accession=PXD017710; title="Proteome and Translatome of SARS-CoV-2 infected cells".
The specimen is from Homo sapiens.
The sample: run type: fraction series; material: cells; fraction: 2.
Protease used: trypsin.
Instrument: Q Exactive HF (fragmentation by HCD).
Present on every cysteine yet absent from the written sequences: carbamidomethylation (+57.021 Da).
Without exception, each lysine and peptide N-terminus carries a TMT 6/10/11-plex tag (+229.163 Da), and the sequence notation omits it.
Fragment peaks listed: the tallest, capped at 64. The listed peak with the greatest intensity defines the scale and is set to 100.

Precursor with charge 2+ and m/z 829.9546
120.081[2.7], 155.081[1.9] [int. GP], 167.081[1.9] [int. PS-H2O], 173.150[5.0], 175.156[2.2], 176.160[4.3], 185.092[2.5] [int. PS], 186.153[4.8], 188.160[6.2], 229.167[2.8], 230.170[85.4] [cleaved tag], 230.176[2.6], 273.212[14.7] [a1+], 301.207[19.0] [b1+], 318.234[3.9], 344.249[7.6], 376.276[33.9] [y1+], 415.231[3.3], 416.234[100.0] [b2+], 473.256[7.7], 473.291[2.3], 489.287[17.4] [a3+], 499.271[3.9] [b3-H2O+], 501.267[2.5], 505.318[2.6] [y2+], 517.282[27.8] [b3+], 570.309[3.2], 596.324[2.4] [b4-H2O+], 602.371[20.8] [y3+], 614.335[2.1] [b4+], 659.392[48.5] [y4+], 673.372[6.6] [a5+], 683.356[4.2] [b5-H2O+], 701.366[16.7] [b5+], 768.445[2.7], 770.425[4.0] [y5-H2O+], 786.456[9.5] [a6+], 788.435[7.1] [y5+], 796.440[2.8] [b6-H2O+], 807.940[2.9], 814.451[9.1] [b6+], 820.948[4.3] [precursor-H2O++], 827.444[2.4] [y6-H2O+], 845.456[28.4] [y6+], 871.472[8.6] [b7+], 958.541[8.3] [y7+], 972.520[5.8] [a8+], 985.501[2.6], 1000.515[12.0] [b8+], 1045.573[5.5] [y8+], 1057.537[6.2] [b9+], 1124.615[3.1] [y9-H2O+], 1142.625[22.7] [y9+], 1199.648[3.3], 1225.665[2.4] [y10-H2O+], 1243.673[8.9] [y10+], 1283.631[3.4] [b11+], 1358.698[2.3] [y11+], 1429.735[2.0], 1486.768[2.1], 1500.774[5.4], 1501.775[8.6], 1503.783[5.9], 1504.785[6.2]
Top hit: ADTPSLGEGPEK
Estimated confidence: almost certain
Molecular formula: C66[13C]8H121N15[15N]2O25
Calculated mass: 1657.8929 Da
Mass error: +1.1 ppm
Backbone bonds with an ion: 11 of 11
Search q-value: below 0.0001